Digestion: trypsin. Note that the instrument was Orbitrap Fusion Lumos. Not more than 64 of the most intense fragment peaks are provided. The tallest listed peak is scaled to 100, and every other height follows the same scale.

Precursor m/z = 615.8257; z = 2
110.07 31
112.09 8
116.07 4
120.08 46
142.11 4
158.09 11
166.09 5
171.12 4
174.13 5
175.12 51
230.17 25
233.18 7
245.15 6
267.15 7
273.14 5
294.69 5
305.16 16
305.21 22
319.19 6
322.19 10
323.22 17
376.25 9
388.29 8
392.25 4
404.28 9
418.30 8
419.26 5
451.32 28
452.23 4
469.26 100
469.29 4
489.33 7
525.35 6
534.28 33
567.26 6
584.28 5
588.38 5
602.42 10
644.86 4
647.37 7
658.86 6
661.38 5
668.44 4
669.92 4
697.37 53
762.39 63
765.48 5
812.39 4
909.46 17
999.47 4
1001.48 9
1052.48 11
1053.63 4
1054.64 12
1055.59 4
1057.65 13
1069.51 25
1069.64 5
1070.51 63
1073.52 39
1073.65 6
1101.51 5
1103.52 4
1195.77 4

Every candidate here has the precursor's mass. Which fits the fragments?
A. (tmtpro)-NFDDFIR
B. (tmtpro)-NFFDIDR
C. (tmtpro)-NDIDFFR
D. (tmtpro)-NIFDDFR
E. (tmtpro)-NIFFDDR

Choose C, (tmtpro)-NDIDFFR. Per candidate, the matched b and y ions number 3 for A, 3 for B, 11 for C, 5 for D and 3 for E.

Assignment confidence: 99%
Identified fragments:
imm R-17	112.09
imm F	120.08
y(1)-17	158.09
y(1)	175.12
y(2)-17	305.16
whole tag	305.21
y(2)	322.19
b(1)	419.26
y(3)-17	452.23
y(3)	469.26
b(2)	534.28
y(4)-17	567.26
y(4)	584.28
b(3)	647.37
y(5)	697.37
b(4)	762.39
y(6)	812.39
b(5)	909.46